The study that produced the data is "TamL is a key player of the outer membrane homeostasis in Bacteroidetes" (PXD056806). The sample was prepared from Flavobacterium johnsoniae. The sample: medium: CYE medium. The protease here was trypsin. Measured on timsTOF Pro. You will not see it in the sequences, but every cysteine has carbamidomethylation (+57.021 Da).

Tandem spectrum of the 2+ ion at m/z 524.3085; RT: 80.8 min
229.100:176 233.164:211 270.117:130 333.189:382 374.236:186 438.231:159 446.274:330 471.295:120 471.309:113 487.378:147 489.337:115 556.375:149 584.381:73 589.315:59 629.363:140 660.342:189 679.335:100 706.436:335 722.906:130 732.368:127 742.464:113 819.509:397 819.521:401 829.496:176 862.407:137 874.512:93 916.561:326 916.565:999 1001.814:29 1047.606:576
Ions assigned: y2 +WK at 333.189 | y3 +L at 446.274 | y5 +FL at 706.436 | y6 +L at 819.509 | y7 +P at 916.565 | b2 +MP at 229.100 | precursor at 1047.606 | PLFL internal at 471.295 | PLFLL internal at 584.381
Hits:
#1 MPLFLLWK, 0.99
Modified residues: none
Molecular formula: C54H82N10O9S
Bonds covered: 5 of 7
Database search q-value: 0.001
Precursor neutral mass: 1046.602 Da
Residues the ladder does not order: F4-L5, W7-K8